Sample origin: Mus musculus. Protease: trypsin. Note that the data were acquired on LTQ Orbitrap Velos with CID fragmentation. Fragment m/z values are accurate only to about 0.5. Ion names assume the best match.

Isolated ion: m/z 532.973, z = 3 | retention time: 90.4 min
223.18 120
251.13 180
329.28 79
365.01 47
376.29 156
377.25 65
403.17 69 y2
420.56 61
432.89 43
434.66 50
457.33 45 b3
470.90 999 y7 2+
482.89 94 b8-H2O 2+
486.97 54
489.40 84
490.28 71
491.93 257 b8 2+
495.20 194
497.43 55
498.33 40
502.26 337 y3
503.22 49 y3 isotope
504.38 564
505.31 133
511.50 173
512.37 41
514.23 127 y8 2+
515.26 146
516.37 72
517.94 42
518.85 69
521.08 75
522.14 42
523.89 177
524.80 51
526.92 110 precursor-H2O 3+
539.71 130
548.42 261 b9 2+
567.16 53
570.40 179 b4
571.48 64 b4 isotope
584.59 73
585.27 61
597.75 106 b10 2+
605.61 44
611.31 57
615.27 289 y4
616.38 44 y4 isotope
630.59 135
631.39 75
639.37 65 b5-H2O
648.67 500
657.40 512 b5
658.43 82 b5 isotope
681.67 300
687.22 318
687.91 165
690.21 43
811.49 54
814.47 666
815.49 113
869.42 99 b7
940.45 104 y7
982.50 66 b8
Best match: (+229.16)-GLGLSPDLIVC(+125.05)R
Conf.: 0.99
Alternative assignments: -
Modified residues: a TMT 6/10/11-plex tag on the N-terminus and N-ethylmaleimide on C11
Elemental formula: C68[13C]4H122N17[15N]O20S
Calculated monoisotopic mass: 1595.8908 Da
Share of listed intensity explained: 41%
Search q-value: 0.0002
Organism: Mus musculus
Measured neutral mass: 1595.897 Da